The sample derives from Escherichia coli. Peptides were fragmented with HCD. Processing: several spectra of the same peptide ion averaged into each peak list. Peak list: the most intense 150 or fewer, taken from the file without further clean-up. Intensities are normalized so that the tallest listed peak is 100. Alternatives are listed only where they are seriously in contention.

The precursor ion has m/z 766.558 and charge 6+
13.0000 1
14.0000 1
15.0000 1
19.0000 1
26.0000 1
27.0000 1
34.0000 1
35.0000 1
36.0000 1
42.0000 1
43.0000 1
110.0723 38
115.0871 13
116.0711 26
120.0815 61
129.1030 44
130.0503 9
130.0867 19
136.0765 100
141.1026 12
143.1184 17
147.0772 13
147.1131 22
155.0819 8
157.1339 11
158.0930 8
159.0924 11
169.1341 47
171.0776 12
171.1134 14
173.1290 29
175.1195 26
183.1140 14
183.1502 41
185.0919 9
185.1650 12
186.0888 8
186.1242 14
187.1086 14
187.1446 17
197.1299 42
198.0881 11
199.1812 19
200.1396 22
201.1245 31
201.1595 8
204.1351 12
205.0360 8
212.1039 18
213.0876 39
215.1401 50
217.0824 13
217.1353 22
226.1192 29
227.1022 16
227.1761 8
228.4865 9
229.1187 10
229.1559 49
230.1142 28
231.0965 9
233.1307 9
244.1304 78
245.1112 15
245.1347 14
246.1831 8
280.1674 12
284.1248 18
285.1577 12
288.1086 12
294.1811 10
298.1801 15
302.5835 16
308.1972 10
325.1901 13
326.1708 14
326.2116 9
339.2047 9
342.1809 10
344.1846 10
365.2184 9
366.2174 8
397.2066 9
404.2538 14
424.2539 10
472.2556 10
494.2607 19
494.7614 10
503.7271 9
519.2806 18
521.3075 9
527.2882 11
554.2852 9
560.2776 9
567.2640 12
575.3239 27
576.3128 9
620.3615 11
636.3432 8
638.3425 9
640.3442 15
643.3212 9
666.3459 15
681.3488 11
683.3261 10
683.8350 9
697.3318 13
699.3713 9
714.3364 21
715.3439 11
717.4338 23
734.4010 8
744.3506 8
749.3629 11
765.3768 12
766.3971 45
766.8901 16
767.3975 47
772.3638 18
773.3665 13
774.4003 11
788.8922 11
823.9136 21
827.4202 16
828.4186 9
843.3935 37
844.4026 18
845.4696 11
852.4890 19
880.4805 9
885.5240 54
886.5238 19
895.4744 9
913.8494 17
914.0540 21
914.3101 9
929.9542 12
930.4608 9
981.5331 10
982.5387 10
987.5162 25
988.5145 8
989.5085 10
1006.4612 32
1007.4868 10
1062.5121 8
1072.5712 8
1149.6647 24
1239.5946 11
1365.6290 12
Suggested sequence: RQVSGDEAYLEAAPLAELHAPAGMILPVTSGDYAIPVTN(deam)GSGAVGK, probability 0.60
Peak labels: 147.11 -> y1, 204.14 -> y2, 575.32 -> y7, 987.52 -> y11, 494.26 -> y11 2+, 643.32 -> b6, 772.36 -> b7, 843.39 -> b8, 1006.46 -> b9, 503.73 -> b9 2+, 560.28 -> b10 2+, 744.35 -> b14 2+, 1239.59 -> b24 2+, 129.10 -> y1-H2O, 130.09 -> y1-NH3, 186.12 -> y2-H2O, 187.11 -> y2-NH3, 788.89 -> y17-NH3 2+, 827.42 -> b16-H2O 2+, 226.12 -> internal PAG, 244.13 -> internal VSG, 280.17 -> internal PVT-H2O, 285.16 -> internal GAVG, 298.18 -> internal PVT, 110.07 -> immonium H, 136.08 -> immonium Y, 245.13 -> internal VSG isotope, 494.76 -> y11 2+ isotope, 773.37 -> b7 isotope, 844.40 -> b8 isotope, 988.51 -> y11 isotope